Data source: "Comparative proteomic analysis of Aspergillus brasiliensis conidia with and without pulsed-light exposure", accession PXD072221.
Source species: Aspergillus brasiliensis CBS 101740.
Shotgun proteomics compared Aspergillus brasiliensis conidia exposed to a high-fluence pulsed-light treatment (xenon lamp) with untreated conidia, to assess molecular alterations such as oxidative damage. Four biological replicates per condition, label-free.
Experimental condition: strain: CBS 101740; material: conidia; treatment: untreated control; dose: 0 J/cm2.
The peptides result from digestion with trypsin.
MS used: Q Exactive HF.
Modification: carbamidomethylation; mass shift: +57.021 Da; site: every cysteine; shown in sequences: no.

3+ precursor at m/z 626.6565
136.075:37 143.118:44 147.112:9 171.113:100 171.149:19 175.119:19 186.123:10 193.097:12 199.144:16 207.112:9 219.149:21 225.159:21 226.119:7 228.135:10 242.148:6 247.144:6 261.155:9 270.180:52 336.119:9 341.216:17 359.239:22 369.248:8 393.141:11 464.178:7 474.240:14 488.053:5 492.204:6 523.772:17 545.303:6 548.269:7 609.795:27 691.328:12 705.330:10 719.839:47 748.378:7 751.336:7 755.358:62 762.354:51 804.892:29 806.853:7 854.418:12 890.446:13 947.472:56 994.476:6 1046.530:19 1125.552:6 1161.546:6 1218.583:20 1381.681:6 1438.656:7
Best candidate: VAVVAGYGDVGKGCADALR (prob. 99%)
Modifications: only the fixed ones | Chemical formula: C80H132N24O26S | Error: +0.6 ppm | Protein: Adenosylhomocysteinase (ASPBRDRAFT_523937, A0A1L9UR08) | Location: 218-236
Peak labels:
136.075 Imm-Y
143.118 a2
171.113 b2
171.149 int(VV-CO)
175.119 y1
186.123 int(GK)
199.144 int(VV)
228.135 int(VAG)
270.180 b3
336.119 int(YGD)
341.216 int(AVVA)
359.239 y3
369.248 b4
393.141 int(GYGD)
474.240 y9 2+
523.772 y10 2+
545.303 y5
609.795 y12 2+
691.328 y13 2+
705.330 y6
719.839 y14 2+
755.358 y15 2+
762.354 y7
804.892 y16 2+
854.418 y17 2+
890.446 y8
947.472 y9
1046.530 y10
1218.583 y12
1438.656 y14